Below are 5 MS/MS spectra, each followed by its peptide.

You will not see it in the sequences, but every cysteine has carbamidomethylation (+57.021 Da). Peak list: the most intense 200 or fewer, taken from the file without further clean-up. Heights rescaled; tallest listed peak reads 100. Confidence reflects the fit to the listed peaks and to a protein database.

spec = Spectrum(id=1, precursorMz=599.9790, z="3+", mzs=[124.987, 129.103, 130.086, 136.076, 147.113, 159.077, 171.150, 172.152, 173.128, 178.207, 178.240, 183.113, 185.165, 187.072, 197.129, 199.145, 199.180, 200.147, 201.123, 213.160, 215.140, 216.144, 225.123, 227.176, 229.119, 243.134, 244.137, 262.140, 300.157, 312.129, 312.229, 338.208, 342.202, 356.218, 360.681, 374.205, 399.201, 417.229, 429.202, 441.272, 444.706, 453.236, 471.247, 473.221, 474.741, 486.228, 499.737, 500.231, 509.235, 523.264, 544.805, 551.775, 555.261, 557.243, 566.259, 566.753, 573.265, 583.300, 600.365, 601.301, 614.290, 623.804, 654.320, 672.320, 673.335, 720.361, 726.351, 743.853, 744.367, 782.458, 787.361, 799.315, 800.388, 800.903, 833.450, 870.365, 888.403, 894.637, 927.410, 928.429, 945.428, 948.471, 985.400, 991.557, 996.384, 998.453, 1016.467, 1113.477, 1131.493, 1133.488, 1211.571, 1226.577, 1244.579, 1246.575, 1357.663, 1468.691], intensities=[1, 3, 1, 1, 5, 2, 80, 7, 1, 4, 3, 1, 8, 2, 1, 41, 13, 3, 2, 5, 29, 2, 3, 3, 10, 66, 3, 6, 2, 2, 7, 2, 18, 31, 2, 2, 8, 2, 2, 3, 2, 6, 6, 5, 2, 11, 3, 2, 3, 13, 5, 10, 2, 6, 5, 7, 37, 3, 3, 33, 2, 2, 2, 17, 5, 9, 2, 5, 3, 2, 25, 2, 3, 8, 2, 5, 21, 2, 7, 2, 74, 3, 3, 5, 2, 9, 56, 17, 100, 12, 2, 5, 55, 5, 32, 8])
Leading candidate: VVIELLDAGTDVSSHDK
Confidence: 0.99
Not ruled out: n/a
Peak identities: 147.113 = y1, 262.140 = y2, 399.201 = y3, 486.228 = y4, 573.265 = y5, 787.361 = y7, 888.403 = y8, 444.706 = y8++, 945.428 = y9, 473.221 = y9++, 1016.467 = y10, 1131.493 = y11, 1244.579 = y12, 1357.663 = y13, 743.853 = y14++, 199.145 = b2, 312.229 = b3, 441.272 = b4, 129.103 = y1-H2O, 130.086 = y1-NH3, 654.320 = y6-H2O, 927.410 = y9-H2O, 998.453 = y10-H2O, 499.737 = y10-H2O++, 1113.477 = y11-H2O, 557.243 = y11-H2O++, 1226.577 = y12-H2O, 1468.691 = y14-H2O, 171.150 = a2, 159.077 = internal GT, 185.165 = internal VI-CO, 187.072 = internal DA, 199.180 = internal LL-CO, 201.123 = internal LD-CO, 213.160 = internal VI, 215.140 = internal IE-CO, 225.123 = internal IE-H2O, 227.176 = internal LL, 229.119 = internal LD, 243.134 = internal IE, 300.157 = internal LDA, 312.129 = internal SSH, 338.208 = internal IEL-H2O, 342.202 = internal VIE, 356.218 = internal IEL, 471.247 = internal ELLD, 172.152 = a2 13C, 200.147 = b2 13C, 216.144 = internal IE-CO 13C, 244.137 = internal IE 13C

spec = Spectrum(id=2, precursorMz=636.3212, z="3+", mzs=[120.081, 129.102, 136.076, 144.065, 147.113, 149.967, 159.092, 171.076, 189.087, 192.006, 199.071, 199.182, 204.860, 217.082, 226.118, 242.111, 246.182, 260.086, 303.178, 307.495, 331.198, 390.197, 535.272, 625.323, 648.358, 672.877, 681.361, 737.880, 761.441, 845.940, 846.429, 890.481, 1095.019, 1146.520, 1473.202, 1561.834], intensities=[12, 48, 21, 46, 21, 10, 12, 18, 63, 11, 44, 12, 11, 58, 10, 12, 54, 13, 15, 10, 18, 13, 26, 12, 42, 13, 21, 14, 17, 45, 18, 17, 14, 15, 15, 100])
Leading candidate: DTESLLDDKEILSSDVK
Confidence: 0.99
Not ruled out: n/a
Peak identities: 147.113 = y1, 246.182 = y2, 535.272 = y5, 648.358 = y6, 761.441 = y7, 890.481 = y8, 681.361 = y12++, 1561.834 = y14, 845.940 = y15++, 217.082 = b2, 1146.520 = b10, 129.102 = y1-H2O, 199.071 = b2-H2O, 189.087 = a2

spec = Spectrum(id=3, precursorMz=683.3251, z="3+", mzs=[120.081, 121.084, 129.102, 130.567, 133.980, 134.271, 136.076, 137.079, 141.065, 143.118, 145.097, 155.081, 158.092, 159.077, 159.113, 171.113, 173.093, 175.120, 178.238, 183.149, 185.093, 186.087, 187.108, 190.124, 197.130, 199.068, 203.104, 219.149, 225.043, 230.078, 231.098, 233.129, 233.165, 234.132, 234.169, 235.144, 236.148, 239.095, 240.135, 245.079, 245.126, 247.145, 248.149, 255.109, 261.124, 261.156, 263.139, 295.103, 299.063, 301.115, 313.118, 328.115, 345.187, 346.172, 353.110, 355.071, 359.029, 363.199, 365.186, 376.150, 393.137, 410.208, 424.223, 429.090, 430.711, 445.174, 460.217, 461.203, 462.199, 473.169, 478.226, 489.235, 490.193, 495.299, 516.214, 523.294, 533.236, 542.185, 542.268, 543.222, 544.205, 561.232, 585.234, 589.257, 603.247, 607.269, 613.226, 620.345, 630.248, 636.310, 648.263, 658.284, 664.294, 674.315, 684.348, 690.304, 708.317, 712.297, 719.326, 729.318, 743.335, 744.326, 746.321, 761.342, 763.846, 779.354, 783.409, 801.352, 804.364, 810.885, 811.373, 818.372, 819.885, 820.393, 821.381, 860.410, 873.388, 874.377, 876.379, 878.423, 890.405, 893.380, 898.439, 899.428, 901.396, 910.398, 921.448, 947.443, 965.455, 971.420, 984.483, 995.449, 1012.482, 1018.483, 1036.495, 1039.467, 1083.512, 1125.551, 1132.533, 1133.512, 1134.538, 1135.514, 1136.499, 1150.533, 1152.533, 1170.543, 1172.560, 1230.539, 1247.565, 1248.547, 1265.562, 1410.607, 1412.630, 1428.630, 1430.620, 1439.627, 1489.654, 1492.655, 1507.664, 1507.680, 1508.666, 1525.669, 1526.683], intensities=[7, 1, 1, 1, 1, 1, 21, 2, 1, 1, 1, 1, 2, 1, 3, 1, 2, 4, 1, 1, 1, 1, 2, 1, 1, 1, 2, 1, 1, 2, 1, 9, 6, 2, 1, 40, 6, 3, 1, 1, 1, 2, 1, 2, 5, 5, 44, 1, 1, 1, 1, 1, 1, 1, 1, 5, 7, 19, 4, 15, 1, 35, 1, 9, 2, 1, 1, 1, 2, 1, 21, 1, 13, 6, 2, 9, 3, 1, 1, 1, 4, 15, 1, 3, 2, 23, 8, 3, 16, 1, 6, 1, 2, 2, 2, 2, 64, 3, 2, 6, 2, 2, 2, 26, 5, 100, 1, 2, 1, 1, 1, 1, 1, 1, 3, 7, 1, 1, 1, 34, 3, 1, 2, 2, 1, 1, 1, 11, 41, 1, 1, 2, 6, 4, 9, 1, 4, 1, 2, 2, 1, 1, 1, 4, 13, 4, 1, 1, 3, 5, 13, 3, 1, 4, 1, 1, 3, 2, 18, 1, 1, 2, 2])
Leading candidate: YVFLPYDNASVATEDTSR
Confidence: 0.99
Not ruled out: n/a
Peak identities: 175.120 = y1, 363.199 = y3, 478.226 = y4, 607.269 = y5, 708.317 = y6, 779.354 = y7, 878.423 = y8, 965.455 = y9, 1036.495 = y10, 1150.533 = y11, 1265.562 = y12, 1428.630 = y13, 1525.669 = y14, 819.885 = y15++, 263.139 = b2, 410.208 = b3, 523.294 = b4, 620.345 = b5, 783.409 = b6, 898.439 = b7, 1012.482 = b8, 1083.512 = b9, 1170.543 = b10, 158.092 = y1-NH3, 345.187 = y3-H2O, 346.172 = y3-NH3, 460.217 = y4-H2O, 461.203 = y4-NH3, 589.257 = y5-H2O, 690.304 = y6-H2O, 761.342 = y7-H2O, 860.410 = y8-H2O, 430.711 = y8-H2O++, 947.443 = y9-H2O, 1018.483 = y10-H2O, 1132.533 = y11-H2O, 1133.512 = y11-NH3, 1248.547 = y12-NH3, 1410.607 = y13-H2O, 1507.664 = y14-H2O, 810.885 = y15-H2O++, 811.373 = y15-NH3++, 245.126 = b2-H2O, 995.449 = b8-NH3, 1152.533 = b10-H2O, 235.144 = a2, 495.299 = a4, 984.483 = a8, 141.065 = internal AS-H2O, 143.118 = internal VA-CO, 145.097 = internal AT-CO, 155.081 = internal AT-H2O, 159.077 = internal AS, 159.113 = internal SV-CO, 171.113 = internal VA, 173.093 = internal AT, 186.087 = internal NA, 187.108 = internal SV, 203.104 = internal TE-CO, 219.149 = internal VF-CO, 230.078 = internal DN, 231.098 = internal TE, 233.129 = internal PY-CO, 245.079 = internal ED, 247.145 = internal VF, 261.124 = internal PY, 301.115 = internal DNA, 376.150 = internal PYD, 489.235 = internal LPYD, 490.193 = internal PYDN, 561.232 = internal PYDNA, 648.263 = internal PYDNAS, 120.081 = F immonium, 136.076 = Y immonium, 121.084 = F immonium 13C, 137.079 = Y immonium 13C, 234.132 = internal PY-CO 13C, 236.148 = a2 13C, 248.149 = internal VF 13C, 1508.666 = y14-H2O 13C, 1526.683 = y14 13C

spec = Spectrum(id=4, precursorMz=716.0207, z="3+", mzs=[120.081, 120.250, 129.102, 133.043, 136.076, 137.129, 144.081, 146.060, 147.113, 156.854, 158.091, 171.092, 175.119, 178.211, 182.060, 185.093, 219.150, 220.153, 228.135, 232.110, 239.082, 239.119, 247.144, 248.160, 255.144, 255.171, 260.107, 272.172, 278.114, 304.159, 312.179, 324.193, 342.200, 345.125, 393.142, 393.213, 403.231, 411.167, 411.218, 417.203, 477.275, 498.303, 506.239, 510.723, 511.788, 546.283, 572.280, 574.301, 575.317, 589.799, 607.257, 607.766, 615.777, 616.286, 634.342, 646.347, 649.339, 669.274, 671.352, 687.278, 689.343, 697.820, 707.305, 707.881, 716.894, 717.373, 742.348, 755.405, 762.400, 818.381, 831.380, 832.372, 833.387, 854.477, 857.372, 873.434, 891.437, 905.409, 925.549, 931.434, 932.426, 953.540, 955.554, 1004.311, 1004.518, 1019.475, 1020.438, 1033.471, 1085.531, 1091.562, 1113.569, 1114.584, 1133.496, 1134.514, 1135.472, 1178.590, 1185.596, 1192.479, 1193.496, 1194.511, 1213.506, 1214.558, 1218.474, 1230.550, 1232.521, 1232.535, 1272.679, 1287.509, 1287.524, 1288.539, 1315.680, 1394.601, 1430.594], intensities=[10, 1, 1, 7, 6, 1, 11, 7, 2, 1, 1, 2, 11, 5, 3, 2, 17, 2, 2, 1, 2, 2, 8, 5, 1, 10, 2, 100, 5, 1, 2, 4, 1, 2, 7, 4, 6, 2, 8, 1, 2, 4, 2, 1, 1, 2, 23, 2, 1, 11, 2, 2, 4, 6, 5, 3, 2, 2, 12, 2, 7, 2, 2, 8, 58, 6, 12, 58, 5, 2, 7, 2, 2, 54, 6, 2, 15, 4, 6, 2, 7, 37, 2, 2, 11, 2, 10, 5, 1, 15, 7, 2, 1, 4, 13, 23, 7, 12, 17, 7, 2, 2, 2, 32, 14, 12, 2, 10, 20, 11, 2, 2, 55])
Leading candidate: RLLDAADVVCTTCVGAGDPR
Confidence: 0.99
Not ruled out: n/a
Peak identities: 175.119 = y1, 272.172 = y2, 572.280 = y6, 671.352 = y7, 831.380 = y8, 932.426 = y9, 1033.471 = y10, 1193.496 = y11, 498.303 = b4, 755.405 = b7, 854.477 = b8, 953.540 = b9, 477.275 = b9++, 1113.569 = b10, 1315.680 = b12, 158.091 = y1-NH3, 255.144 = y2-NH3, 312.179 = b6-NH3++, 649.339 = b12-H2O++, 925.549 = a9, 228.135 = internal VGA, 232.110 = internal VC-CO, 260.107 = internal VC, 342.200 = internal LLD, 133.043 = C(cam) immonium

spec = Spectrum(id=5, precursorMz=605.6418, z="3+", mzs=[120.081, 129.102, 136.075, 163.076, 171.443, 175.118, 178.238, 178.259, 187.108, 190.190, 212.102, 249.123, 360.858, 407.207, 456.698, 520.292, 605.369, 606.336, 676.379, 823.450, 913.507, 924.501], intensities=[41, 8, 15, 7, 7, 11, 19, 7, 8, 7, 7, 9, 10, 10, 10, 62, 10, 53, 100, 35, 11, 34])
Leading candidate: IAYQEASQTFGVITMR
Confidence: 0.90
Not ruled out: n/a
Peak identities: 175.118 = y1, 407.207 = y3, 520.292 = y4, 676.379 = y6, 823.450 = y7, 924.501 = y8, 249.123 = internal TF, 120.081 = F immonium, 136.075 = Y immonium

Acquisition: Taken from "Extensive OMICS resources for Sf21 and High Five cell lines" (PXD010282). The study's record names Spodoptera frugiperda and Trichoplusia ni. The protein sample was treated with trypsin for digestion. The peak lists were processed by MaxQuant, which moves fragments of known charge to their 1+ m/z.